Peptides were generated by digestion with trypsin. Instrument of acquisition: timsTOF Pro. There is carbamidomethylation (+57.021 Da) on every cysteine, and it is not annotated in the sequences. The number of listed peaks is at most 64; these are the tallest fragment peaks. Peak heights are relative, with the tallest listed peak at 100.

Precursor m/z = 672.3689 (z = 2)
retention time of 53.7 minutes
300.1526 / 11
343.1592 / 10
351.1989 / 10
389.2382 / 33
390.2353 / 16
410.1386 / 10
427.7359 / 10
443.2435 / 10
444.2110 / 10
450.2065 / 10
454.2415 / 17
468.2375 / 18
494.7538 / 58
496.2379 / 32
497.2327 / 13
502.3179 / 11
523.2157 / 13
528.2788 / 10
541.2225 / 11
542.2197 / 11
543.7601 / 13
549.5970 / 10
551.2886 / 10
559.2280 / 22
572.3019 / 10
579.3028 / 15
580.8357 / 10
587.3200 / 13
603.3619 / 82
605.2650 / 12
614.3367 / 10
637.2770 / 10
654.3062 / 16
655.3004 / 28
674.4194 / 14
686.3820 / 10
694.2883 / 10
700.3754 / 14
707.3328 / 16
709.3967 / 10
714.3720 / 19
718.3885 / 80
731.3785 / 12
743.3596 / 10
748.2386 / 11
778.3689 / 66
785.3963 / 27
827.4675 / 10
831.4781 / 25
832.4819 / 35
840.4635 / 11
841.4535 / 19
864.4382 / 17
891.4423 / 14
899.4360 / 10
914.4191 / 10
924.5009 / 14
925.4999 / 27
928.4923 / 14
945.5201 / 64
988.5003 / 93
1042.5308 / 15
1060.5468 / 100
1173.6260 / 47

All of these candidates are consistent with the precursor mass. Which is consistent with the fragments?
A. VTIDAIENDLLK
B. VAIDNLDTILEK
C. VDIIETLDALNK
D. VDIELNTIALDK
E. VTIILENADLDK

B

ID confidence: almost certain, 99%
Fragment annotation: 300.15 internal-AID, 343.16 internal-IDN, 389.24 y3, 496.24 b5-NH3, 502.32 y4, 587.32 y10^2, 603.36 y5, 700.38 y6-H2O, 718.39 y6, 831.48 y7, 928.49 y8-NH3, 945.52 y8, 1042.53 y9-H2O, 1060.55 y9, 1173.63 y10